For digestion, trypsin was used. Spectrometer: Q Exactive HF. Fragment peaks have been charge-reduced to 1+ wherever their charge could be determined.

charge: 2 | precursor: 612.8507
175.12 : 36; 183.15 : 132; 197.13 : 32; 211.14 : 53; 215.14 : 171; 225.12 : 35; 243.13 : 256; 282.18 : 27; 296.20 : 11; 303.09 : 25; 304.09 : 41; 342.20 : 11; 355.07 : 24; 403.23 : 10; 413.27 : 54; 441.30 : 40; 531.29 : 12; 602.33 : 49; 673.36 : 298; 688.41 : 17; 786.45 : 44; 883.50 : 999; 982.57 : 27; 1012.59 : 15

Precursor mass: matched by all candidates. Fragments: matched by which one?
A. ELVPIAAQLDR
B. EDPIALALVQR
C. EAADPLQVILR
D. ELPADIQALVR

It's A: ELVPIAAQLDR.

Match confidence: 0.99
Annotated peaks:
mz,ion
175.12,y(1)
183.15,internal PI-CO
197.13,internal VP
211.14,internal PI
215.14,a(2)
225.12,b(2)-H2O
243.13,b(2)
282.18,internal PIA
342.20,b(3)
403.23,y(3)
531.29,y(4)
602.33,y(5)
673.36,y(6)
786.45,y(7)
883.50,y(8)
982.57,y(9)